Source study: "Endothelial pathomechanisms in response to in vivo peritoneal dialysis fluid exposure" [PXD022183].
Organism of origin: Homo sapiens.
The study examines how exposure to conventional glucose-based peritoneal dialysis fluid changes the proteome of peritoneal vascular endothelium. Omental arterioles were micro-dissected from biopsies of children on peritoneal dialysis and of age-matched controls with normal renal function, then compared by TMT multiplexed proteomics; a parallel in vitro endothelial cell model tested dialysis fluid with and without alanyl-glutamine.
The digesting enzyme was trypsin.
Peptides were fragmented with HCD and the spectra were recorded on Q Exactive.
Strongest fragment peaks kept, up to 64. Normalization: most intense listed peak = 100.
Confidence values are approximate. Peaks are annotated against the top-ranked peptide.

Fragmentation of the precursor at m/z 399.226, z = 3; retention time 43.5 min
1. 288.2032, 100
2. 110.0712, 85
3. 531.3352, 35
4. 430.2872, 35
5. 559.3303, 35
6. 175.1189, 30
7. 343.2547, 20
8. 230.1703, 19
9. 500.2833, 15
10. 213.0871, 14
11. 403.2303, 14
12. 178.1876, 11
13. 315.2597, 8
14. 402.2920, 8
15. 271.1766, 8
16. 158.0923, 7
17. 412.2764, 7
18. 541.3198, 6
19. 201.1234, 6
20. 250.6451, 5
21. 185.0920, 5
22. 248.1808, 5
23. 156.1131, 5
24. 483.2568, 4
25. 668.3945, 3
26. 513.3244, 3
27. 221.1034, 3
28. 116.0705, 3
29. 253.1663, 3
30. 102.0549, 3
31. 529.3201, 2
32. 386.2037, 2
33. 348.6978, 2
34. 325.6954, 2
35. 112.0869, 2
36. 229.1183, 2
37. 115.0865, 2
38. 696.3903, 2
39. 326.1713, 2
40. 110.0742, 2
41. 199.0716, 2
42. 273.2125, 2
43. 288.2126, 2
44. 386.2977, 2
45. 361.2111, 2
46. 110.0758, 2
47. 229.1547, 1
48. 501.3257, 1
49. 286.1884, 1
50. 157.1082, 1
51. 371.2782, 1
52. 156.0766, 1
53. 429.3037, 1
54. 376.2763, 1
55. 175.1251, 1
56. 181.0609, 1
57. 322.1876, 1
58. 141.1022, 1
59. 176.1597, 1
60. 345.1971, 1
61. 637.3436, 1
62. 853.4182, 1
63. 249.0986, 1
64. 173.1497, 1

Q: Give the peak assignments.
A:
y1 175.1189
y2 288.2032
y3 403.2303
y4 500.2833
y4 2+ 250.6451
y5 637.3436
y7 853.4182
b1 343.2547
b2 430.2872
b3 559.3303
b4 696.3903
b4 2+ 348.6978
y1-H2O 157.1082
y1-NH3 158.0923
y2-NH3 271.1766
y3-NH3 386.2037
y4-NH3 483.2568
b2-H2O 412.2764
b3-H2O 541.3198
a1 315.2597
a2 402.2920
a3 531.3352
a4 668.3945
internal PD-CO 185.0920
internal DI-CO 201.1234
internal PD 213.0871
internal DI 229.1183
internal PDI 326.1713
imm. E 102.0549
imm. H 110.0712
imm. R-NH3 112.0869
cleaved tag 230.1703

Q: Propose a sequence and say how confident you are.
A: (tmt)-LSEHPDIR
Estimated confidence: 99%
Next best: none close

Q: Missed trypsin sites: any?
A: None were missed.

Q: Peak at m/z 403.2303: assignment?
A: m/z 403.2303: y3, the last 3 residues (DIR), charge 1+.